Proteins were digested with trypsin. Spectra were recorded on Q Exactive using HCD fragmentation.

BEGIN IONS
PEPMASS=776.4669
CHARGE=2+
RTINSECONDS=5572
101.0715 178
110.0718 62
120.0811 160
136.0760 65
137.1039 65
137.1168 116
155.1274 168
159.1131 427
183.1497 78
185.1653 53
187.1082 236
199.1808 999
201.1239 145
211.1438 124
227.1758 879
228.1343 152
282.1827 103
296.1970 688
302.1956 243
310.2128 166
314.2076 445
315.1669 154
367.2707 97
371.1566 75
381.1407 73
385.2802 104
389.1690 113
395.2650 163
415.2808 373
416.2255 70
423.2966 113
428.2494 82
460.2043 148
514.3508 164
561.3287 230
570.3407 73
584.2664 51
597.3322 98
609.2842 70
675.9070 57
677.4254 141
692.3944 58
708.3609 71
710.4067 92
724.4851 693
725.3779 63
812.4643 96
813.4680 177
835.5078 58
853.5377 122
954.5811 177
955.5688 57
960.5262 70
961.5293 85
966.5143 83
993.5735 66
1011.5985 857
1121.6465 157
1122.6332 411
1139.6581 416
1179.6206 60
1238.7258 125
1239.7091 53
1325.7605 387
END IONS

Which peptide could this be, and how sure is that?
ILSVQGTEPLVLFK[+8.0142]
Posterior probability: 99%

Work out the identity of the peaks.
101.0715  Imm-Q
120.0811  Imm-F
137.1168  y1-H2O
155.1274  y1
159.1131  internal SV-CO
183.1497  internal PL-CO
187.1082  internal SV
199.1808  a2
201.1239  internal LS
211.1438  internal PL
227.1758  b2
228.1343  internal VQ
296.1970  b3-H2O
302.1956  y2
310.2128  internal PLV
314.2076  b3
315.1669  internal SVQ
395.2650  b4-H2O
415.2808  y3
423.2966  internal PLVL
428.2494  internal LSVQ
514.3508  y4
561.3287  y10-H2O++
724.4851  y6
853.5377  y7
954.5811  y8
1011.5985  y9
1121.6465  y10-H2O
1122.6332  y10-NH3
1139.6581  y10
1238.7258  y11
1325.7605  y12

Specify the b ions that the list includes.
b2 and b3.

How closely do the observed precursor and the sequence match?
Compared with the calculated m/z (776.4654), the error amounts to +1.9 ppm.

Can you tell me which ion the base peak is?
The m/z 199.1808 peak is a2, meaning the first 2 residues (IL), charge 1+, minus CO.